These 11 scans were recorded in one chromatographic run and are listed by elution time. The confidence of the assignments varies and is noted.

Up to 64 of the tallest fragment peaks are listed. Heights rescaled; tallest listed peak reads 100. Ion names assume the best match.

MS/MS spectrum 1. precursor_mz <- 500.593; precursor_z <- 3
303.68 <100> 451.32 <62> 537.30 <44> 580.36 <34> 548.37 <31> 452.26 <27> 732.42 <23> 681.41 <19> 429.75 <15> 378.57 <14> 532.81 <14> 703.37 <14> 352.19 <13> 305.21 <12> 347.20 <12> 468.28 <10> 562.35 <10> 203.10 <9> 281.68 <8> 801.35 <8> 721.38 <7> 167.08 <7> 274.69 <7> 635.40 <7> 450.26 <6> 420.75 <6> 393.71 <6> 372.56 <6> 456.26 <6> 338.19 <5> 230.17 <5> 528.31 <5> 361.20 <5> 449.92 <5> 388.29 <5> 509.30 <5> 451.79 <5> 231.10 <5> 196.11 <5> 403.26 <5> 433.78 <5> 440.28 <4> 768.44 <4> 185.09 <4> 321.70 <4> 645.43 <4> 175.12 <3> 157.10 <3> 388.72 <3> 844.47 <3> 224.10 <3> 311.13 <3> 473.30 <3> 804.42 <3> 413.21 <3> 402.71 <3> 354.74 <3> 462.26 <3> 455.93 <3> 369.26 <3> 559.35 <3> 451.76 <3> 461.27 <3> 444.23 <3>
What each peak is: 451.32 = y1 +K(+304.21); 580.36 = y2 +E; 681.41 = y3 +T; 768.44 = y4 +S; 468.28 = b1 +(+304.21)-Y; 562.35 = y2-H2O; 281.68 = y2-H2O++; 537.30 = b2-H3PO4; 721.38 = b4-H3PO4; 801.35 = b4-H2O; 440.28 = a1; 305.21 = intact tag
Match: (+304.21)-YS(+79.97)PSTEK(+304.21) - 0.99
PTMs: a TMTpro tag on the N-terminus, phosphorylation on S2 and a TMTpro tag on K7; Molecular formula: C51[13C]14H105N10[15N]4O23P; Bond coverage: 5 of 6; Source protein: Nuclear receptor-binding factor 2 (NRBF2, Q96F24)

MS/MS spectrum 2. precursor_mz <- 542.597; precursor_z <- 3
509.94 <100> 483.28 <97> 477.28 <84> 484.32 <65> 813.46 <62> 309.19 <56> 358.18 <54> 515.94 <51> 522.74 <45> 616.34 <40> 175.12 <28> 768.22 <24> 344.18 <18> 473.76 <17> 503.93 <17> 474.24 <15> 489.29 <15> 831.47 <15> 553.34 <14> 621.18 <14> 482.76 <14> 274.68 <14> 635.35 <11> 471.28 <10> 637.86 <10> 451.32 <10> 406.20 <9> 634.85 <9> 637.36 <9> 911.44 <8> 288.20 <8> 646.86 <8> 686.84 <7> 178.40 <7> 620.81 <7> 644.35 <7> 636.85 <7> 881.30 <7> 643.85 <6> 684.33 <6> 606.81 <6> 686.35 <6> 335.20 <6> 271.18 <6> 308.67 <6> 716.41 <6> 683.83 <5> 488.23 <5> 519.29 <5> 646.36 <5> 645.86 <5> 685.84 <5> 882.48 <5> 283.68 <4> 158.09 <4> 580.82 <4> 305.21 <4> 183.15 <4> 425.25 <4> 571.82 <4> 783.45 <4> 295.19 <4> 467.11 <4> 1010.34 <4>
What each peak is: 175.12 = y1 +R; 288.20 = y2 +L; 484.32 = y4 +PV; 911.44 = y7 +PYS(+79.97); 274.68 = b2++ +(+304.21)-SR; 358.18 = b3++ +S(+79.97); 488.23 = b5++ +PY; 158.09 = y1-NH3; 271.18 = y2-NH3; 553.34 = y5-H3PO4; 716.41 = y6-H3PO4; 813.46 = y7-H3PO4; 309.19 = b3-H3PO4++; 522.74 = b6-H3PO4++; 620.81 = b8-H3PO4++; 509.94 = precursor-H3PO4+++; 305.21 = intact tag
Match: (+304.21)-SRS(+79.97)PYS(+79.97)PVLR - 0.98
PTMs: a TMTpro tag on the N-terminus, phosphorylation on S3 and phosphorylation on S6; Molecular formula: C59[13C]7H111N17[15N]2O24P2; Bond coverage: 6 of 9; Source protein: Cyclin-dependent kinase 13 (CDK13, Q14004)

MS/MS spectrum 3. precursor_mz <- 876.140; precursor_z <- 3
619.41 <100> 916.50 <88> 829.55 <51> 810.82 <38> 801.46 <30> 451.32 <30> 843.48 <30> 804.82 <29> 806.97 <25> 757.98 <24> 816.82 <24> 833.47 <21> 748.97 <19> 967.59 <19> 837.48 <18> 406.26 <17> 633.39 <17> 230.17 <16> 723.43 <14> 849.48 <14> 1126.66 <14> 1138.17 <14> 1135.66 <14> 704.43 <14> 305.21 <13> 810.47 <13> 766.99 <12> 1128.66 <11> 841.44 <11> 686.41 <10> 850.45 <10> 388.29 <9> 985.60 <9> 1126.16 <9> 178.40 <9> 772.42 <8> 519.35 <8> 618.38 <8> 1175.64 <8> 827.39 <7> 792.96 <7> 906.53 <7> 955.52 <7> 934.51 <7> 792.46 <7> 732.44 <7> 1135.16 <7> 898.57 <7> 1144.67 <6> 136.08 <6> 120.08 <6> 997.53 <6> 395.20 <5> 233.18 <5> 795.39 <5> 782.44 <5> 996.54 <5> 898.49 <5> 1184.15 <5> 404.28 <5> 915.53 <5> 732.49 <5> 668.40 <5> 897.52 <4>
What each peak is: 451.32 = y1 +K(+304.21); 619.41 = y3 +PA; 732.49 = y4 +L; 829.55 = y5 +P; 996.54 = y6 +S(+79.97); 806.97 = y9++ +PK(+304.21)S; 406.26 = b1 +(+304.21)-T; 519.35 = b2 +L; 633.39 = b3 +N; 704.43 = b4 +A; 833.47 = b5 +E; 772.42 = b8++ +T(+79.97)PK(+304.21); 898.57 = y6-H3PO4; 985.60 = y7-H3PO4; 757.98 = y9-H3PO4++; 686.41 = b4-H2O; 916.50 = b6-H3PO4; 723.43 = b8-H3PO4++; 850.45 = b10-H3PO4++; 955.52 = b12-H3PO4++; 843.48 = precursor-H3PO4+++; 305.21 = intact tag
Match: (+304.21)-TLNAET(+79.97)PK(+304.21)SS(+79.97)PLPAK(+304.21) - 0.98
PTMs: a TMTpro tag on the N-terminus, phosphorylation on T6, a TMTpro tag on K8, phosphorylation on S10 and a TMTpro tag on K15; Molecular formula: C92[13C]21H193N21[15N]6O38P2; Bond coverage: 12 of 14; Source protein: 7SK snRNA methylphosphate capping enzyme (MEPCE, Q7L2J0)

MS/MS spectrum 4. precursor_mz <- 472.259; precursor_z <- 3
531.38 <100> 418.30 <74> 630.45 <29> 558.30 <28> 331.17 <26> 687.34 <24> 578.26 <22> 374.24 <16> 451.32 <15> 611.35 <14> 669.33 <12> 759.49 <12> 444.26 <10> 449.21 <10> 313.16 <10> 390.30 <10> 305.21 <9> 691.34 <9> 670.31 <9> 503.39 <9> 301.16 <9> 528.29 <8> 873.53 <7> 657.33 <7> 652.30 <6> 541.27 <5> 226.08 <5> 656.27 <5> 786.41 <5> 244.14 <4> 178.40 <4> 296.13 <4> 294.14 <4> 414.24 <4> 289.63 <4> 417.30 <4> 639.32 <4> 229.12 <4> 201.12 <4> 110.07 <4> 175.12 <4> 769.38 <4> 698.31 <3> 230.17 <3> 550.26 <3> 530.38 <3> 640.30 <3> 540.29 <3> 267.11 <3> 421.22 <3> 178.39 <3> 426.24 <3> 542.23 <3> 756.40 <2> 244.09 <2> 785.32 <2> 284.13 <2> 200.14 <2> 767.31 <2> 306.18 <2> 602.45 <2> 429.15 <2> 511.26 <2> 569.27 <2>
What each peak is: 175.12 = y1 +R; 429.15 = y3 +SS(+79.97); 542.23 = y4 +L; 656.27 = y5 +N; 785.32 = y6 +E; 418.30 = b1 +(+304.21)-L; 531.38 = b2 +I; 630.45 = b3 +V; 759.49 = b4 +E; 873.53 = b5 +N; 244.14 = y2-H3PO4; 331.17 = y3-H3PO4; 444.26 = y4-H3PO4; 558.30 = y5-H3PO4; 687.34 = y6-H3PO4; 767.31 = y6-H2O; 786.41 = y7-H3PO4; 390.30 = a1; 503.39 = a2; 602.45 = a3; 201.12 = int(LS); 226.08 = int(EN-H2O); 229.12 = int(VE); 244.09 = int(EN); 305.21 = intact tag
Match: (+304.21)-LIVENLSS(+79.97)R - 0.90 or (+304.21)-LIVENLS(+79.97)SR - 0.05
Same sequence; the site is what is uncertain.
PTMs: a TMTpro tag on the N-terminus and phosphorylation on S8; Molecular formula: C52[13C]7H105N14[15N]2O21P; Bond coverage: 7 of 8

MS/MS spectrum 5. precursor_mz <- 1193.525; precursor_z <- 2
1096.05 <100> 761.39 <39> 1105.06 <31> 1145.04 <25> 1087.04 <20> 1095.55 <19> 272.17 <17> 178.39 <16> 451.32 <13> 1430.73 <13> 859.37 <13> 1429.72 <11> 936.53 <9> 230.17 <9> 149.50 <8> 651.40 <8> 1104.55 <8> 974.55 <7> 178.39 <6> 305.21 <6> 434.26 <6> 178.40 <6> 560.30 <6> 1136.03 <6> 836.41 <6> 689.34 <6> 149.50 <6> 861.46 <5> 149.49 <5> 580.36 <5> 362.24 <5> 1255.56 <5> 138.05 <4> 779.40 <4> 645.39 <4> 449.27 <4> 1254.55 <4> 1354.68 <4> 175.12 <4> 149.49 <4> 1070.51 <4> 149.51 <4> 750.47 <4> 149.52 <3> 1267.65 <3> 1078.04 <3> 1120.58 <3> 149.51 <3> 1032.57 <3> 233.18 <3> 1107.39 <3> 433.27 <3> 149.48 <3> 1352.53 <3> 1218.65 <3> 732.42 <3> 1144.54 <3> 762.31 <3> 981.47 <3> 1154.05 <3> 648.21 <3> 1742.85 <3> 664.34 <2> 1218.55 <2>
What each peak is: 451.32 = y1 +K(+304.21); 580.36 = y2 +E; 651.40 = y3 +A; 750.47 = y4 +V; 936.53 = y6 +GE; 1218.55 = y8 +S(+79.97)D; 434.26 = b1 +(+304.21)-E; 1120.58 = y8-H3PO4; 1267.65 = y9-H3PO4; 1354.68 = y10-H3PO4; 560.30 = b3-H3PO4; 689.34 = b4-H3PO4; 836.41 = b5-H3PO4; 1070.51 = b7-H3PO4; 1352.53 = b9-H3PO4; 1144.54 = precursor-H3PO4++; 305.21 = intact tag
Match: (+304.21)-EGS(+79.97)EFSFS(+79.97)DGEVAEK(+304.21) - 0.99
PTMs: a TMTpro tag on the N-terminus, phosphorylation on S3, phosphorylation on S8 and a TMTpro tag on K15; Molecular formula: C85[13C]14H152N18[15N]4O41P2; Bond coverage: 7 of 14; Source protein: Serine/threonine-protein kinase RIO2 (RIOK2, Q9BVS4)

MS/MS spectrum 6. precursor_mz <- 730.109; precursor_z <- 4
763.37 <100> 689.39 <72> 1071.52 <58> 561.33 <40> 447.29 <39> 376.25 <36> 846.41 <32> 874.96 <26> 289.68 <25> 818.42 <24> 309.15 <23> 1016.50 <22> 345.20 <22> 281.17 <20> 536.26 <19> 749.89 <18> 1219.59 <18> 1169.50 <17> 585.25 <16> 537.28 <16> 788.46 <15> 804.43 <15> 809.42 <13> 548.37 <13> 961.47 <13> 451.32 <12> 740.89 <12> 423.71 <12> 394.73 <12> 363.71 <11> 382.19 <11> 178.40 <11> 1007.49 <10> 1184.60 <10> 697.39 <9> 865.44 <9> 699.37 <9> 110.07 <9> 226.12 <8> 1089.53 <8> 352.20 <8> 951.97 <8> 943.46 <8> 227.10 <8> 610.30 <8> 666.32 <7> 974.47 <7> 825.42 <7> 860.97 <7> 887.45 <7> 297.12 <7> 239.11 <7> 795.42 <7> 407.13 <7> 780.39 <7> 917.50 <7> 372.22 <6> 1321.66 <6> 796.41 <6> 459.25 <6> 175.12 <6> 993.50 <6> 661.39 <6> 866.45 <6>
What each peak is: 175.12 = y1 +R; 537.28 = y4 +TNF; 666.32 = y5 +E; 763.37 = y6 +P; 382.19 = y6++; 1169.50 = y9 +PQT(+79.97); 585.25 = y9++; 376.25 = b1 +(+304.21)-A; 447.29 = b2 +A; 561.33 = b3 +N; 689.39 = b4 +Q; 788.46 = b5 +V; 917.50 = b6 +E; 699.37 = b10++; 749.89 = b11++ +T; 818.42 = b12++ +H; 874.96 = b13++ +L; 846.41 = y7-H3PO4; 423.71 = y7-H3PO4++; 974.47 = y8-H3PO4; 1071.52 = y9-H3PO4; 536.26 = y9-H3PO4++; 1184.60 = y10-H3PO4; 1321.66 = y11-H3PO4; 780.39 = y13-H3PO4++; 887.45 = y15-H3PO4++; 951.97 = y16-H3PO4++; 1016.50 = y17-H3PO4++; 740.89 = b11-H2O++; 809.42 = b12-H2O++; 866.45 = b13-NH3++; 661.39 = a4; 226.12 = int(PQ); 227.10 = int(PE); 239.11 = int(HT); 352.20 = int(TLH); 407.13 = int(PQT(+79.97)); 110.07 = H immonium
Match: (+304.21)-AANQVEETLHTHLPQT(+79.97)PETNFR - 0.99
PTMs: a TMTpro tag on the N-terminus and phosphorylation on T16; Molecular formula: C117[13C]7H195N34[15N]2O43P; Bond coverage: 14 of 21; Source protein: Zinc finger MYM-type protein 4 (ZMYM4, Q5VZL5)

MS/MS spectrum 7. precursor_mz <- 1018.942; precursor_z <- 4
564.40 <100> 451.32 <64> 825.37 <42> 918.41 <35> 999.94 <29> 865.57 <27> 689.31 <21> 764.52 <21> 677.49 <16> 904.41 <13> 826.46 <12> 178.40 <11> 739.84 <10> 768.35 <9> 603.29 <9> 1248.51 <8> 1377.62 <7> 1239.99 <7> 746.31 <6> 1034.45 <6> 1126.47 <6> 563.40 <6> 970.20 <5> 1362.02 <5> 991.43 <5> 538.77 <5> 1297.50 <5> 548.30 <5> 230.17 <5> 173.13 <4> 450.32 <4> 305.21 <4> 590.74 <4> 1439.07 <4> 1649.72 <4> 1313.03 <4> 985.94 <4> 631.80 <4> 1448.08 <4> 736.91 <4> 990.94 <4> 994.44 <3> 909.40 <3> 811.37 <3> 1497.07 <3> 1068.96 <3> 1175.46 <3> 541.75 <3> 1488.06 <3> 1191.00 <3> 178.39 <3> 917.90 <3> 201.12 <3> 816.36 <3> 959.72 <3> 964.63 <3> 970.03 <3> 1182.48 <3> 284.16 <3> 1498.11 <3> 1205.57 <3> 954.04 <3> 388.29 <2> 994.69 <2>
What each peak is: 451.32 = y1 +K(+304.21); 564.40 = y2 +L; 677.49 = y3 +I; 764.52 = y4 +S; 865.57 = y5 +T; 964.63 = y6 +V; 548.30 = b2 +(+304.21)-QD; 538.77 = b6++; 1205.57 = b7 +E; 603.29 = b7++; 631.80 = b8++ +G; 1377.62 = b9 +D; 689.31 = b9++; 739.84 = b10++ +T; 768.35 = b11++ +G; 1649.72 = b12 +N; 825.37 = b12++; 918.41 = b13++ +W; 999.94 = b14++ +Y; 816.36 = b12-H2O++; 909.40 = b13-H2O++; 990.94 = b14-H2O++; 991.43 = b14-NH3++; 1034.45 = b15-H3PO4++; 1175.46 = b17-H3PO4++; 1239.99 = b18-H3PO4++; 1297.50 = b19-H3PO4++; 1362.02 = b20-H3PO4++; 994.44 = precursor-H3PO4++++; 173.13 = int(VT-CO); 201.12 = int(VT); 305.21 = intact tag; 994.69 = precursor-H3PO4++++ isotope
Match: (+304.21)-QDRENEEGDTGNWYS(+79.97)S(+79.97)DEDEGGSSVTSILK(+304.21) - 0.98
PTMs: a TMTpro tag on the N-terminus, phosphorylation on S15, phosphorylation on S16 and a TMTpro tag on K30; Molecular formula: C150[13C]14H254N40[15N]4O72P2; Bond coverage: 16 of 29; Source protein: Zinc finger CCCH domain-containing protein 4 (ZC3H4, Q9UPT8)

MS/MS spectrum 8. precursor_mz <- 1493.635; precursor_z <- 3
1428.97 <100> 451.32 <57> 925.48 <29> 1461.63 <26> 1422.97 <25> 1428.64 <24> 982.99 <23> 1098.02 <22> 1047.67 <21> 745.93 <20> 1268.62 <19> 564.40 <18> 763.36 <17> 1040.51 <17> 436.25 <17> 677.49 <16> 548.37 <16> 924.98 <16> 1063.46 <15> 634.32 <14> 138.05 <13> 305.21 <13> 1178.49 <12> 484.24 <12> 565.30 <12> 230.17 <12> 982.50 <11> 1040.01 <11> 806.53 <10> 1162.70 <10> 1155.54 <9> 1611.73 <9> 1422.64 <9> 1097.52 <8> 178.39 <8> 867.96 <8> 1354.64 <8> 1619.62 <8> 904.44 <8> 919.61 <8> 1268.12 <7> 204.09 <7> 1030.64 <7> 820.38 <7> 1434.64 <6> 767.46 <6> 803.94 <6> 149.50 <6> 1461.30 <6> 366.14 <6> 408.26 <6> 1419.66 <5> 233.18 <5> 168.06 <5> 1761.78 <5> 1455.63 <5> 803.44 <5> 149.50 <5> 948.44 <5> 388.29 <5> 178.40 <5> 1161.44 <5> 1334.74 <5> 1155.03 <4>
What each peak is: 451.32 = y1 +K(+304.21); 564.40 = y2 +I; 677.49 = y3 +L; 806.53 = y4 +E; 919.61 = y5 +L; 1047.67 = y6 +Q; 1162.70 = y7 +D; 1334.74 = y9 +GD; 745.93 = y10++ +R; 803.44 = y11++ +D; 867.96 = y12++ +E; 924.98 = y13++ +N; 982.50 = y14++ +D; 1040.01 = y15++ +D; 1097.52 = y16++ +D; 1155.03 = y17++ +D; 1268.12 = y19++ +LL; 436.25 = b1 +(+304.21)-M; 565.30 = b2 +E; 1161.44 = b8; 1030.64 = y6-NH3; 634.32 = b3-H3PO4; 763.36 = b4-H3PO4; 820.38 = b5-H3PO4; 948.44 = b7-H3PO4; 1063.46 = b8-H3PO4; 1178.49 = b9-H3PO4; 408.26 = a1; 305.21 = intact tag; 803.94 = y11++ isotope; 925.48 = y13++ isotope; 982.99 = y14++ isotope; 1040.51 = y15++ isotope; 1098.02 = y16++ isotope; 1155.54 = y17++ isotope; 1268.62 = y19++ isotope
Match: (+304.21)-MES(+79.97)EGGADDS(+79.97)AEEGDLLDDDDNEDRGDDQLELIK(+304.21) - 0.99
PTMs: a TMTpro tag on the N-terminus, phosphorylation on S3, phosphorylation on S10 and a TMTpro tag on K34; Molecular formula: C162[13C]14H280N42[15N]4O83P2S; Bond coverage: 20 of 33; Source protein: Heterogeneous nuclear ribonucleoproteins C1/C2 (HNRNPC, P07910)

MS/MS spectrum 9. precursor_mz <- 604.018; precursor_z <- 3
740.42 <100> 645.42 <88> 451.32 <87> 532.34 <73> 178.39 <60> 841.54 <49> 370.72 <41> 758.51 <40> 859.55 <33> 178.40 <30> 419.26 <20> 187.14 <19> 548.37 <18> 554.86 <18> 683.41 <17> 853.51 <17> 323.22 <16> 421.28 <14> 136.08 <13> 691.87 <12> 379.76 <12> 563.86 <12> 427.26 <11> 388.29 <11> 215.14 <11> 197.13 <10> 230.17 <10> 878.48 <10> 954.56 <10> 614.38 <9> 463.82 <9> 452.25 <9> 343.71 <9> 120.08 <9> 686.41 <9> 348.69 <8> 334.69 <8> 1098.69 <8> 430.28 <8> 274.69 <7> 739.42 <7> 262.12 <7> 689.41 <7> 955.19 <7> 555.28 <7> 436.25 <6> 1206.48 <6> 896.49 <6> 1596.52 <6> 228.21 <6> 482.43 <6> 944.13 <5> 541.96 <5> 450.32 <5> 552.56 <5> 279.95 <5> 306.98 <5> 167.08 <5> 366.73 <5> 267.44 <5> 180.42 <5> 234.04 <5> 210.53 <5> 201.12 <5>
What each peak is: 451.32 = y1 +K(+304.21); 614.38 = y2 +Y; 419.26 = b1 +(+304.21)-N; 532.34 = b2 +I; 645.42 = b3 +L; 758.51 = b4 +L; 859.55 = b5 +T; 683.41 = y3-H3PO4; 740.42 = y4-H3PO4; 370.72 = y4-H3PO4++; 853.51 = y5-H3PO4; 427.26 = y5-H3PO4++; 954.56 = y6-H3PO4; 841.54 = b5-H2O; 1098.69 = b8-H3PO4; 187.14 = int(LT-CO); 197.13 = int(LT-H2O); 215.14 = int(LT); 136.08 = Y immonium
Match: (+304.21)-NILLTIGS(+79.97)YK(+304.21) - 0.99
PTMs: a TMTpro tag on the N-terminus, phosphorylation on S8 and a TMTpro tag on K10; Molecular formula: C68[13C]14H139N14[15N]4O24P; Bond coverage: 7 of 9; Source protein: Multifunctional protein CAD (CAD, P27708)

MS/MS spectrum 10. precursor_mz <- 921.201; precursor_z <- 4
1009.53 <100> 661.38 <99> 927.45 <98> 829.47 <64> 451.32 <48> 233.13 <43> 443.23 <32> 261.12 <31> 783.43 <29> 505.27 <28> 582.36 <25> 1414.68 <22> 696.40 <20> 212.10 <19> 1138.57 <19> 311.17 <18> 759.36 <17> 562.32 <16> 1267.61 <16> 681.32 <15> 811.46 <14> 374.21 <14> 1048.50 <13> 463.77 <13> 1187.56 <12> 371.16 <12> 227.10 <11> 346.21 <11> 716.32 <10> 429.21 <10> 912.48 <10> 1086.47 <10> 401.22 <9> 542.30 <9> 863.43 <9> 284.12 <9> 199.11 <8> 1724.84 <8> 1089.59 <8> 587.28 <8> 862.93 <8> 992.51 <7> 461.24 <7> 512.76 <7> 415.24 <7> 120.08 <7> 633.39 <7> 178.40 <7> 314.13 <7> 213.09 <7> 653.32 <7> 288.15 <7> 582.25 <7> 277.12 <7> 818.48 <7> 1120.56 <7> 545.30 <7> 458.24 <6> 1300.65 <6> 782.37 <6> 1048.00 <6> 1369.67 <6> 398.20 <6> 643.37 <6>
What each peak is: 451.32 = y1 +K(+304.21); 582.36 = y2 +M; 696.40 = y3 +N; 783.43 = y4 +S; 912.48 = y5 +E; 1009.53 = y6 +P; 505.27 = y6++; 1138.57 = y7 +E; 1267.61 = y8 +E; 1414.68 = y9 +F; 1724.84 = y12 +PNV; 862.93 = y12++; 1048.00 = y16++; 759.36 = b4; 927.45 = b6 +PA; 1187.56 = b8 +PY; 1300.65 = b9 +I; 992.51 = y6-NH3; 1120.56 = y7-H2O; 562.32 = b3-H3PO4; 661.38 = b4-H3PO4; 829.47 = b6-H3PO4; 1089.59 = b8-H3PO4; 1369.67 = b10-H2O; 199.11 = int(TP); 212.10 = int(PN); 213.09 = int(PD); 227.10 = int(EP); 233.13 = int(PY-CO); 261.12 = int(PY); 277.12 = int(FE); 284.12 = int(PDA); 288.15 = int(SVT); 311.17 = int(PNV); 314.13 = int(TPD); 371.16 = int(PDAS); 374.21 = int(PYI); 398.20 = int(SPNV); 429.21 = int(PAPY); 458.24 = int(PNVF); 461.24 = int(PYIS); 542.30 = int(PAPYI); 582.25 = int(PDASPN); 587.28 = int(PNVFE); 716.32 = int(PNVFEE); 120.08 = F immonium; 863.43 = y12++ isotope; 1048.50 = y16++ isotope
Match: (+304.21)-STS(+79.97)VPAPYISVTPDASPNVFEEPESNMK(+304.21) - 0.50 or (+304.21)-S(+79.97)TSVPAPYISVTPDASPNVFEEPESNMK(+304.21) - 0.25 or (+304.21)-ST(+79.97)SVPAPYISVTPDASPNVFEEPESNMK(+304.21) - 0.25
Same sequence; the site is what is uncertain.
Source protein: E3 ubiquitin-protein ligase MYCBP2 (MYCBP2, O75592)

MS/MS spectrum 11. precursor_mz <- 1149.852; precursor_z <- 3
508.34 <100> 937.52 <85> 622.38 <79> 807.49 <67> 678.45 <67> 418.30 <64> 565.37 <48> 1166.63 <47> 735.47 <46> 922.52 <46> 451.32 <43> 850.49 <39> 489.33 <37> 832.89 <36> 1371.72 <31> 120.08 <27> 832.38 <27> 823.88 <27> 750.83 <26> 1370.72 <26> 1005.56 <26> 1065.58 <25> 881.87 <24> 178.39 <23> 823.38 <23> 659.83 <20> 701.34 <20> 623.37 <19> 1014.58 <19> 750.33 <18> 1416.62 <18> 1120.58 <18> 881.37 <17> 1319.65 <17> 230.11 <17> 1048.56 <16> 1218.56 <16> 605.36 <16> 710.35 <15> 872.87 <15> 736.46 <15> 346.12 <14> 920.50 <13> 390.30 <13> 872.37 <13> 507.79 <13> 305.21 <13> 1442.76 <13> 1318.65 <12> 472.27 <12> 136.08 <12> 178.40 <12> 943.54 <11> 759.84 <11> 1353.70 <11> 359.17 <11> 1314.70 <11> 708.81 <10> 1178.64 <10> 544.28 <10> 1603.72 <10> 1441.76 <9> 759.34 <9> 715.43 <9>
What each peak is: 451.32 = y1 +K(+304.21); 508.34 = y2 +G; 622.38 = y3 +N; 735.47 = y4 +L; 850.49 = y5 +D; 937.52 = y6 +S; 1065.58 = y7 +Q; 1166.63 = y8 +T; 1370.72 = y10 +GF; 1441.76 = y11 +A; 418.30 = b1 +(+304.21)-I; 565.37 = b2 +F; 678.45 = b3 +I; 807.49 = b4 +E; 922.52 = b5 +D; 1218.56 = b7 +T(+79.97)D; 605.36 = y3-NH3; 920.50 = y6-NH3; 1048.56 = y7-NH3; 1353.70 = y10-NH3; 1005.56 = b6-H3PO4; 1120.58 = b7-H3PO4; 1416.62 = b9-H3PO4; 390.30 = a1; 230.11 = int(TQ); 346.12 = int(TED); 120.08 = F immonium; 305.21 = intact tag; 1371.72 = y10 isotope; 1442.76 = y11 isotope
Match: (+304.21)-IFIEDT(+79.97)DS(+79.97)ETEDFAGFTQSDLNGK(+304.21) - 0.95
PTMs: a TMTpro tag on the N-terminus, phosphorylation on T6, phosphorylation on S8 and a TMTpro tag on K24; Molecular formula: C132[13C]14H223N29[15N]4O58P2; Bond coverage: 16 of 23; Source protein: Cell division cycle-associated 7-like protein (CDCA7L, Q96GN5)

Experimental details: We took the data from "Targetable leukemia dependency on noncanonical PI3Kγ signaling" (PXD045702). Source species: Homo sapiens. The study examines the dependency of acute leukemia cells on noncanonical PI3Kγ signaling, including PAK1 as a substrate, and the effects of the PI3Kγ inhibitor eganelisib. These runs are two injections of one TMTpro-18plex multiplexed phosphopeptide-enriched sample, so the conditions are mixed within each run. Recorded for this sample: extract: phosphopeptide enrichment (Fe-NTA). The proteins had been digested by trypsin. Which instrument and fragmentation? Orbitrap Fusion Lumos and HCD.